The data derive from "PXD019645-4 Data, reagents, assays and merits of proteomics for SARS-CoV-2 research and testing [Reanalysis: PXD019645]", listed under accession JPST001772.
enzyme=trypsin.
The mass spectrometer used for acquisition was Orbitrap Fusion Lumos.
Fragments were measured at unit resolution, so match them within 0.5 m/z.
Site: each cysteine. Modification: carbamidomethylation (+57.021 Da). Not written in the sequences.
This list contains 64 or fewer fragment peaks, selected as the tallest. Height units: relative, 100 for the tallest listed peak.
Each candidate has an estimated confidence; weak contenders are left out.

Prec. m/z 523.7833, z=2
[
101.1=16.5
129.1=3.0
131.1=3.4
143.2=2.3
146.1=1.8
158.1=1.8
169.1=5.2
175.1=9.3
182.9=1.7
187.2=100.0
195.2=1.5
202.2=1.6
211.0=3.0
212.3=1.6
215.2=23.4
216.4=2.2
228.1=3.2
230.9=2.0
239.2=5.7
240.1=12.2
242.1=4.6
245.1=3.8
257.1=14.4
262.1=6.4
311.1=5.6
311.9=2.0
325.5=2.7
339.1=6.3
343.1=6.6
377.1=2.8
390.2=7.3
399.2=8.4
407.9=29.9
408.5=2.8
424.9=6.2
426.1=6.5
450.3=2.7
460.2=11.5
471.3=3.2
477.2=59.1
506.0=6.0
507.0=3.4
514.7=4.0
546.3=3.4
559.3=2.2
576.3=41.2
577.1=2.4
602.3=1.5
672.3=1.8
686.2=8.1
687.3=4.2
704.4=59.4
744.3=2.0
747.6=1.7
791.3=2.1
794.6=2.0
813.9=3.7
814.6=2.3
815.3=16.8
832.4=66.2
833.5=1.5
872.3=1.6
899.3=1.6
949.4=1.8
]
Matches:
* TLQQVSQSR [almost certain, 99%]
PTMs: none; Chemical formula: C42H75N15O16; Monoisotopic mass: 1045.5516 Da; Error: +0.4 ppm; Bonds covered: 7 of 8; Order not shown by the fragments: T1-L2
Ion assignments: 187.2 -> a2, 832.4 -> y7, 704.4 -> y6, 477.2 -> y4, 576.3 -> y5, 407.9 -> y7-H2O++, 215.2 -> b2, 460.2 -> y4-NH3, 175.1 -> y1, 390.2 -> y3, 343.1 -> b3, 262.1 -> y2, 239.2 -> y4++, 514.7 -> precursor-H2O++, 245.1 -> y2-NH3, 471.3 -> b4, 577.1 -> y5 iso1, 559.3 -> y5-NH3, 833.5 -> y7 iso1